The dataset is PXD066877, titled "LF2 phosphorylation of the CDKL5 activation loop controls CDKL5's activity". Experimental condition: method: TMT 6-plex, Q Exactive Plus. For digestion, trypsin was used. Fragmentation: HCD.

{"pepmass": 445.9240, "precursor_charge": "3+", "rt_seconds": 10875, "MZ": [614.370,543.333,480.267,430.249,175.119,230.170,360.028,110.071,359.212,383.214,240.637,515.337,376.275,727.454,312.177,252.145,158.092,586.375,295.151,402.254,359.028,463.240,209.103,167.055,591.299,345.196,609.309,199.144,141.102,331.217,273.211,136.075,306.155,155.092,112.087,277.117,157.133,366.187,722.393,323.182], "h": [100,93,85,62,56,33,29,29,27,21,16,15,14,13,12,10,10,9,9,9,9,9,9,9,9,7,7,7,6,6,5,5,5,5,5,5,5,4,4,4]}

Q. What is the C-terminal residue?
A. That is arginine (R).

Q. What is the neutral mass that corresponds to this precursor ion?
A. The value is 1334.750 Da, the product of (m/z − 1.00728) and 3.

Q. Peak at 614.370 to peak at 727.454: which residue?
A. Peak-to-peak difference 113.084; matches leucine or isoleucine (L/I), residue mass 113.084.

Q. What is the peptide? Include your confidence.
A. (tmt)-EALALEPAHR 0.99

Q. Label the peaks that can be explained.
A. {"110.071": "Imm-H", "112.087": "Imm-R-NH3", "158.092": "y1-NH3+", "175.119": "y1+", "209.103": "int. AH", "230.170": "whole tag", "240.637": "y4++", "295.151": "y2-NH3+", "306.155": "int. PAH", "312.177": "y2+", "331.217": "a1+", "359.212": "b1+", "366.187": "y3-NH3+", "383.214": "y3+", "402.254": "a2+", "430.249": "b2+", "463.240": "y4-NH3+", "480.267": "y4+", "515.337": "a3+", "543.333": "b3+", "586.375": "a4+", "591.299": "y5-H2O+", "609.309": "y5+", "614.370": "b4+", "722.393": "y6+", "727.454": "b5+"}

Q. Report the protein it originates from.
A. Cilia- and flagella-associated protein 70 (CFAP70, A8ITV9), residues 610 to 619; number of other genes with the same peptide: 1.

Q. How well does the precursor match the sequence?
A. The computed m/z is 445.9243; the error is therefore -0.6 ppm.

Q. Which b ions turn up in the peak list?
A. b1, b2, b3, b4 and b5.

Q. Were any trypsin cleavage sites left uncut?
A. Missed sites: 0.